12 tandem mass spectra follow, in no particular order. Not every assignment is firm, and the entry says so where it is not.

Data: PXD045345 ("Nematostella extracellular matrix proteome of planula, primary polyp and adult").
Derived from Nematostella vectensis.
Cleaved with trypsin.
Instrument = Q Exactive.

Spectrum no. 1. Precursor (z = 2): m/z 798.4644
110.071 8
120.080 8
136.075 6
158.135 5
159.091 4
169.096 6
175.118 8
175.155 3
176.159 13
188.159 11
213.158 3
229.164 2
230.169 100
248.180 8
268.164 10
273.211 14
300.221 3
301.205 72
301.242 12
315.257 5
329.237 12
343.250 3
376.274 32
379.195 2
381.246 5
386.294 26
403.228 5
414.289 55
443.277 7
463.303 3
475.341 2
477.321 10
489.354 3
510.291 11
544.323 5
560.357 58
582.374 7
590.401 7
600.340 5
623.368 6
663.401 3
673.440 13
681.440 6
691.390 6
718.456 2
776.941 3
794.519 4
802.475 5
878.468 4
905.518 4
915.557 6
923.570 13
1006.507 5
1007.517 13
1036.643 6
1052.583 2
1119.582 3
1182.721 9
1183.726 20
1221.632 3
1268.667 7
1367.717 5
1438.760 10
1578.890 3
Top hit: (+229.16)-VNTFWEITK(+229.16)
How sure: high, 90%
Alternatives: none in contention
Modifications: a TMT 6/10/11-plex tag on the N-terminus and a TMT 6/10/11-plex tag on K9 | Formula: C70[13C]8H120N14[15N]2O19 | Bond coverage: 7 of 8 | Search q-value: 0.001 | Species: Nematostella vectensis | Order taken from the database: W5-E6
Matched peaks:
mz,ion
376.274,y1
477.321,y2
590.401,y3
905.518,y5
1052.583,y6
329.237,b1
443.277,b2
544.323,b3
691.390,b4
1006.507,b6
1119.582,b7
301.242,a1
120.080,Imm-F
159.091,Imm-W
230.169,whole tag

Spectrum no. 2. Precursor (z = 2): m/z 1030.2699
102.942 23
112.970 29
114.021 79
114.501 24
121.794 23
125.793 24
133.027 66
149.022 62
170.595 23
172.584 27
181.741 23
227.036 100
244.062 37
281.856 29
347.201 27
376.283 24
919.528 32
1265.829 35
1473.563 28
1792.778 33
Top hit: none found

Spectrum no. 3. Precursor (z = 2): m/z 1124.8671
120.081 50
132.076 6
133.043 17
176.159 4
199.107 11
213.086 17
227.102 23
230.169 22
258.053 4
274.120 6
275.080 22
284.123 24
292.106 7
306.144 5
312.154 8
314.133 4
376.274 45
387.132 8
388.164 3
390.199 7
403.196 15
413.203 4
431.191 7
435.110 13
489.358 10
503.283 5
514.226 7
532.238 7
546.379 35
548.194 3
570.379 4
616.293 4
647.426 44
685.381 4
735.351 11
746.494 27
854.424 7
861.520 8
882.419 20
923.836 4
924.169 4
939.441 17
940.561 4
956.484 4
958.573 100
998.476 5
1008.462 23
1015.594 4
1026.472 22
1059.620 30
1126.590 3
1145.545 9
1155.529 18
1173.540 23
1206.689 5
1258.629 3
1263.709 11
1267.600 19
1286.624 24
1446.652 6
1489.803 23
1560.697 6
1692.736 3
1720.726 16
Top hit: no peptide assigned

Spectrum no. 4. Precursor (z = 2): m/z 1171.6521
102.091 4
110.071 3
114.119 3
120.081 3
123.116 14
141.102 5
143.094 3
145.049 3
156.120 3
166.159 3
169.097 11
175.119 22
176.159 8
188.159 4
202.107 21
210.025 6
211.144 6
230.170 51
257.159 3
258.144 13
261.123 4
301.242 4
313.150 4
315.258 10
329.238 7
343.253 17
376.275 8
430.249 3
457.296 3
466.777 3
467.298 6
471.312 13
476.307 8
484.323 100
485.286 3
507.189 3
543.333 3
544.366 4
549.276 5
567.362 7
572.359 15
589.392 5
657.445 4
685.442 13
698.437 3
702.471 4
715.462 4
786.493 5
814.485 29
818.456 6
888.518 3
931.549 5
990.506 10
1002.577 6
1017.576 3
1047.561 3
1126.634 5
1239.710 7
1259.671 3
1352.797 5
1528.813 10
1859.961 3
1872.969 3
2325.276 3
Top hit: (+229.16)-LQTLEPSQLIPYMDPLVR
How sure: very high, 98%
Alternatives: none in contention
Modifications: a TMT 6/10/11-plex tag on the N-terminus | Formula: C104[13C]4H177N24[15N]O30S | Bond coverage: 10 of 17 | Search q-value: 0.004 | Species: Nematostella vectensis | Order taken from the database: P6-Q8, P11-D14, P15-V17
Matched peaks:
mz,ion
175.119,y1
484.323,y4
990.506,y8
1528.813,y13
343.253,b1
471.312,b2
572.359,b3
685.442,b4
814.485,b5
1126.634,b8
1239.710,b9
1352.797,b10
257.159,y2-NH3
467.298,y4-NH3
315.258,a1
544.366,a3
657.445,a4
786.493,a5
211.144,internal IP
261.123,internal PY
313.150,internal PSQ
507.189,internal PYMD
230.170,whole tag

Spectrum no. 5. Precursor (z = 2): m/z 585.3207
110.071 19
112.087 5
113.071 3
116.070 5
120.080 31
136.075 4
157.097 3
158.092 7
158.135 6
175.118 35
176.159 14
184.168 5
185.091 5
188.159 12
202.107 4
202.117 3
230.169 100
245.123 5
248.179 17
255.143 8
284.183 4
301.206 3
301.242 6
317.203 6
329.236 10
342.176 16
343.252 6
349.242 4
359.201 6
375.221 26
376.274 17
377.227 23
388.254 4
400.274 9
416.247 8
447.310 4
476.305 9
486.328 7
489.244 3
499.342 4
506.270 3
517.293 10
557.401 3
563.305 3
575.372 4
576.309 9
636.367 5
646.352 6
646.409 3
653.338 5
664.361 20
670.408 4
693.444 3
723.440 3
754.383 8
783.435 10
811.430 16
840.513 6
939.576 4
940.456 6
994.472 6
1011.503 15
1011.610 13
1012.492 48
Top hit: (+229.16)-WTFFPSR
How sure: moderate, 80%
Alternatives: another sequence or form (very low, 20%)
Matched peaks:
mz,ion
175.118,y1
359.201,y3
506.270,y4
653.338,y5
754.383,y6
416.247,b1
517.293,b2
664.361,b3
811.430,b4
158.092,y1-NH3
245.123,y2-NH3
342.176,y3-NH3
489.244,y4-NH3
646.352,b3-H2O
388.254,a1
636.367,a3
783.435,a4
576.309,prec-H2O++
112.087,Imm-R-NH3
120.080,Imm-F
230.169,whole tag

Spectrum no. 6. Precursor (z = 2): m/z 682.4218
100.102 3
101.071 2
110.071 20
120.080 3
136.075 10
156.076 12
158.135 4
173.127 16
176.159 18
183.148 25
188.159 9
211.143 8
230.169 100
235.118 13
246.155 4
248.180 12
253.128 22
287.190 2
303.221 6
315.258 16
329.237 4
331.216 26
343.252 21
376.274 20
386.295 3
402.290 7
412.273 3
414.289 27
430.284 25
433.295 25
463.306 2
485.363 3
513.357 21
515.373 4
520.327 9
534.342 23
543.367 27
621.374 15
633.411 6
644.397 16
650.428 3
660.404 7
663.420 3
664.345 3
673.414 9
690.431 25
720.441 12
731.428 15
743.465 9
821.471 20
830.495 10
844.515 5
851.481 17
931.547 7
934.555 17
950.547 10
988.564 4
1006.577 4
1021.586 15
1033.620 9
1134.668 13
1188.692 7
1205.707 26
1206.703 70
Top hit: (+229.16)-TVLMGVTGK(+229.16)
How sure: very high, 99%
Alternatives: none in contention
Modifications: a TMT 6/10/11-plex tag on the N-terminus and a TMT 6/10/11-plex tag on K9 | Formula: C55[13C]8H112N12[15N]2O16S | Bond coverage: 8 of 8 | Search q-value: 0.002 | Order taken from the database: none
Matched peaks:
mz,ion
376.274,y1
433.295,y2
534.342,y3
633.411,y4
690.431,y5
821.471,y6
934.555,y7
1033.620,y8
331.216,b1
430.284,b2
543.367,b3
731.428,b5
830.495,b6
931.547,b7
988.564,b8
412.273,b2-H2O
303.221,a1
402.290,a2
515.373,a3
673.414,prec-H2O++
230.169,whole tag

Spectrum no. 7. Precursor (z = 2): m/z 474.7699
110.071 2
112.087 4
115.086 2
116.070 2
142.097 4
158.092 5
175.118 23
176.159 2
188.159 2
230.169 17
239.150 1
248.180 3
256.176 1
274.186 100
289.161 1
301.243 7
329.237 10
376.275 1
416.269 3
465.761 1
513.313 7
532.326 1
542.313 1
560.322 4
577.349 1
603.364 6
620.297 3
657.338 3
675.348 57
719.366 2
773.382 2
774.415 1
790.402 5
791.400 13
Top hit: (+229.16)-VSGSDVR
How sure: moderate, 70%
Alternatives: another sequence or form (very low, 30%)
Matched peaks:
mz,ion
175.118,y1
274.186,y2
620.297,y6
329.237,b1
416.269,b2
560.322,b4
675.348,b5
774.415,b6
158.092,y1-NH3
256.176,y2-H2O
542.313,b4-H2O
657.338,b5-H2O
301.243,a1
532.326,a4
465.761,prec-H2O++
112.087,Imm-R-NH3
230.169,whole tag

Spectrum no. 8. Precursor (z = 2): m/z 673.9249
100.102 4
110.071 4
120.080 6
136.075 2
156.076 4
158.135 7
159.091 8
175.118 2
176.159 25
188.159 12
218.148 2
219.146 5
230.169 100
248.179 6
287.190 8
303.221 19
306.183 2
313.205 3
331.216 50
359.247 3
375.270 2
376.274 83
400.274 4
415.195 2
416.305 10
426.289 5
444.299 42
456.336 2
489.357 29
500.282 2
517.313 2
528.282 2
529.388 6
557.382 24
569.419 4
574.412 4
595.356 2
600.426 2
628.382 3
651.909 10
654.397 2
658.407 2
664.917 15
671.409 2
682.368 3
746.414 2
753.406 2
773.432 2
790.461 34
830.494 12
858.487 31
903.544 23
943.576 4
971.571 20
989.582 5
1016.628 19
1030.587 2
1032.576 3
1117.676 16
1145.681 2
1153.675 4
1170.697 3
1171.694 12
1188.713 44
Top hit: (+229.16)-TLLDWIK(+229.16)
How sure: low, 55%
Alternatives: another sequence or form (low, 45%)
Matched peaks:
mz,ion
376.274,y1
489.357,y2
790.461,y4
903.544,y5
1016.628,y6
331.216,b1
444.299,b2
557.382,b3
858.487,b5
971.571,b6
359.247,y1-NH3
658.407,y3-NH3
773.432,y4-NH3
426.289,b2-H2O
654.397,b4-H2O
303.221,a1
416.305,a2
529.388,a3
830.494,a5
943.576,a6
664.917,prec-H2O++
415.195,internal LDW
528.282,internal LLDW
159.091,Imm-W
230.169,whole tag

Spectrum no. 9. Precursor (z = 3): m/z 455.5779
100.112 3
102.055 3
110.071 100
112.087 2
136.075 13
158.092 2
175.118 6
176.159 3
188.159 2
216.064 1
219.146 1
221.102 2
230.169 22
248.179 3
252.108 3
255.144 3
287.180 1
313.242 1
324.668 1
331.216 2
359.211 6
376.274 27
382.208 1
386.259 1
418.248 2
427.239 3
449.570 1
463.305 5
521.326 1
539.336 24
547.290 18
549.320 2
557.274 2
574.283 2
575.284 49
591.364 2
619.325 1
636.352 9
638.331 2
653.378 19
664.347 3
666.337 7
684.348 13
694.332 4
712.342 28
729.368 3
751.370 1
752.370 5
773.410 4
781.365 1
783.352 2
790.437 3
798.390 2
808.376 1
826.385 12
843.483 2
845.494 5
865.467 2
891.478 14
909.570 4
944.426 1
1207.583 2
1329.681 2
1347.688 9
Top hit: (+229.16)-ESEHNYK(+229.16)
How sure: high, 85%
Alternatives: another sequence or form (very low, 15%)
Modifications: a TMT 6/10/11-plex tag on the N-terminus and a TMT 6/10/11-plex tag on K7 | Formula: C54[13C]8H95N13[15N]2O19 | Bond coverage: 5 of 6 | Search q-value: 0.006 | Species: Nematostella vectensis | Order taken from the database: S2-E3
Matched peaks:
mz,ion
376.274,y1
539.336,y2
653.378,y3
790.437,y4
359.211,b1
575.284,b3
712.342,b4
826.385,b5
521.326,y2-H2O
636.352,y3-NH3
773.410,y4-NH3
557.274,b3-H2O
694.332,b4-H2O
808.376,b5-H2O
331.216,a1
418.248,a2
547.290,a3
684.348,a4
798.390,a5
449.570,prec-H2O+++
252.108,internal HN
102.055,Imm-E
110.071,Imm-H
136.075,Imm-Y
230.169,whole tag

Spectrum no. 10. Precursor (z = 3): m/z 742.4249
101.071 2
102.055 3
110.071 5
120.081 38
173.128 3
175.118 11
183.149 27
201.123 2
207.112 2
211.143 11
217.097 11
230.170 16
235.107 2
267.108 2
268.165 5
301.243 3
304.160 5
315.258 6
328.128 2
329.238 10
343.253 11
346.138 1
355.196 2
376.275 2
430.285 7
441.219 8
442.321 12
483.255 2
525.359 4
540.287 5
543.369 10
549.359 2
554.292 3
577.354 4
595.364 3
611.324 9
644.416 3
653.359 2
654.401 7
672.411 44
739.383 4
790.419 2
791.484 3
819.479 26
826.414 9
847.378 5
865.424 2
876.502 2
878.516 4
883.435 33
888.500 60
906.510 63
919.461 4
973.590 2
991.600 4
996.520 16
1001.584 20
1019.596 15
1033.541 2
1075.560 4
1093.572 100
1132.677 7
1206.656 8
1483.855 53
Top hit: (+229.16)-VITEFSILPLGSQAVHER
How sure: very high, 99%
Alternatives: none in contention
Modifications: a TMT 6/10/11-plex tag on the N-terminus | Formula: C98[13C]4H166N25[15N]O29 | Bond coverage: 17 of 17 | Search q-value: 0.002 | Species: Nematostella vectensis | Order taken from the database: none
Matched peaks:
mz,ion
175.118,y1
304.160,y2
441.219,y3
540.287,y4
611.324,y5
739.383,y6
826.414,y7
883.435,y8
996.520,y9
1093.572,y10
1206.656,y11
329.238,b1
442.321,b2
543.369,b3
672.411,b4
819.479,b5
906.510,b6
1019.596,b7
1132.677,b8
865.424,y8-H2O
1075.560,y10-H2O
525.359,b3-H2O
654.401,b4-H2O
888.500,b6-H2O
1001.584,b7-H2O
301.243,a1
644.416,a4
791.484,a5
878.516,a6
991.600,a7
173.128,internal SI-CO
183.149,internal LP-CO
201.123,internal SI
207.112,internal FS-CO
211.143,internal LP
217.097,internal FS-H2O
235.107,internal FS
267.108,internal HE
268.165,internal PLG
355.196,internal PLGS
483.255,internal PLGSQ
554.292,internal PLGSQA
101.071,Imm-Q
102.055,Imm-E
110.071,Imm-H
120.081,Imm-F
230.170,whole tag

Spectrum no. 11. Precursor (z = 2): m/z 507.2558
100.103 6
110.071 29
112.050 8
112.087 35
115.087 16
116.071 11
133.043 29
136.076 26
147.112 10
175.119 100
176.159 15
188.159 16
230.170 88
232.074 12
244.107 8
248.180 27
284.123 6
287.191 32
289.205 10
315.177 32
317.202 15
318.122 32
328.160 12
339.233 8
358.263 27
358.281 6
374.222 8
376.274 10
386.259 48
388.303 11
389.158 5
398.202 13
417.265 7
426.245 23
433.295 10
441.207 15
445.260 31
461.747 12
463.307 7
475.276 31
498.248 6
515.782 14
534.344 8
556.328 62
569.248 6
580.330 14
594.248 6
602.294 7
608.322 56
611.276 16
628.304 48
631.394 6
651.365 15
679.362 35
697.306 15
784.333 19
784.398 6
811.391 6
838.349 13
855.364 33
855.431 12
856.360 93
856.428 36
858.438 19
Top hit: (+229.16)-SGAYAC(+57.02)R
How sure: moderate, 70%
Alternatives: another sequence or form (very low, 30%)
Matched peaks:
mz,ion
175.119,y1
569.248,y4
697.306,y6
317.202,b1
374.222,b2
445.260,b3
608.322,b4
679.362,b5
318.122,y2-NH3
389.158,y3-NH3
289.205,a1
417.265,a3
580.330,a4
651.365,a5
498.248,prec-H2O++
112.087,Imm-R-NH3
133.043,Imm-C(cam)
136.076,Imm-Y
230.170,whole tag

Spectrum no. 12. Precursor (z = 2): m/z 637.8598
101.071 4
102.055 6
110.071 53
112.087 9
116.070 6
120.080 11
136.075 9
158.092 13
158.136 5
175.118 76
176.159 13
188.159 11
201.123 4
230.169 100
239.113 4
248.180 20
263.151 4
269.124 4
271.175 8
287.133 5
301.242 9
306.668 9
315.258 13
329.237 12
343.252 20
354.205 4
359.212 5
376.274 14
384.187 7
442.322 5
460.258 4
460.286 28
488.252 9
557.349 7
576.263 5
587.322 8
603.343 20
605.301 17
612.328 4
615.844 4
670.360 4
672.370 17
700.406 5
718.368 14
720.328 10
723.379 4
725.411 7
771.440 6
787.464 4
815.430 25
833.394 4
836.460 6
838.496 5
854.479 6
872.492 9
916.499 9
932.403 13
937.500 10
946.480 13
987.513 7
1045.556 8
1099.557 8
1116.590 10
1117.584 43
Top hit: (+229.16)-VLDDVTVER
How sure: high, 95%
Alternatives: none in contention
Modifications: a TMT 6/10/11-plex tag on the N-terminus | Formula: C52[13C]4H96N13[15N]O19 | Bond coverage: 7 of 8 | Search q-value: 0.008 | Species: Nematostella vectensis | Order taken from the database: V7-E8
Matched peaks:
mz,ion
175.118,y1
603.343,y5
718.368,y6
833.394,y7
946.480,y8
329.237,b1
442.322,b2
557.349,b3
672.370,b4
771.440,b5
872.492,b6
158.092,y1-NH3
287.133,y2-NH3
854.479,b6-H2O
301.242,a1
102.055,Imm-E
112.087,Imm-R-NH3
230.169,whole tag